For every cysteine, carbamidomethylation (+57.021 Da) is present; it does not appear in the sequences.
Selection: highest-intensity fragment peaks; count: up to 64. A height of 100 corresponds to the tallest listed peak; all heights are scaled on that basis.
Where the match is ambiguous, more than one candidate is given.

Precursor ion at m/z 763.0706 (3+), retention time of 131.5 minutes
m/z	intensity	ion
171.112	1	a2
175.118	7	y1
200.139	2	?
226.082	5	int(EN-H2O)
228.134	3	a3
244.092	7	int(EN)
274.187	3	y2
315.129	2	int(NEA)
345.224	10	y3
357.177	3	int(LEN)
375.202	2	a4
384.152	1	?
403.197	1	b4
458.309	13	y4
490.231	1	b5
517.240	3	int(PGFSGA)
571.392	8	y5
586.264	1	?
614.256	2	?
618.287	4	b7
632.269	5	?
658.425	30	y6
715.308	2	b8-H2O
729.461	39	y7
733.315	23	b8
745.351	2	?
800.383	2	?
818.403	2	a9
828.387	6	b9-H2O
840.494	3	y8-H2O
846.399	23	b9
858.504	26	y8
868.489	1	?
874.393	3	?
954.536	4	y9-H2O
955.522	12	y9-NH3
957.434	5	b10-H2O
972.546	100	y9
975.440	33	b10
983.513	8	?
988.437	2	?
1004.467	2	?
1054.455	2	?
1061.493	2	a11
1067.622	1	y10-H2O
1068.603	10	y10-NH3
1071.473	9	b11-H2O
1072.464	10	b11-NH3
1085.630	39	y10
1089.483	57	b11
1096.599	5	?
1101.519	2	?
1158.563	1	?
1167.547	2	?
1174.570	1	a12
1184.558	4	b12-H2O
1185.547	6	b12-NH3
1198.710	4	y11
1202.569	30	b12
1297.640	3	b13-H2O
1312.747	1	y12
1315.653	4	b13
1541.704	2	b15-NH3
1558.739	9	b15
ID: TPGFSGADLENLLNEASLIAVR - high
PTMs: none
Formula: C100H163N27O34
Backbone bonds with an ion: 17 of 21
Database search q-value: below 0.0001

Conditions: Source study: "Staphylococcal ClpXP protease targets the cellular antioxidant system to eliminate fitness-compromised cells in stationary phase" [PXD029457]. The analysed material came from Staphylococcus aureus. 100 µg protein reduced (DTT), alkylated (iodoacetamide), trypsin digested, C18 cleaned; 500 ng on 50 cm PepMap C18 nanoLC, 155 min gradient; Orbitrap Fusion Lumos DDA, HCD, MS1 120k, MS2 30k. The digestion used trypsin. Recorded on Orbitrap Fusion Lumos.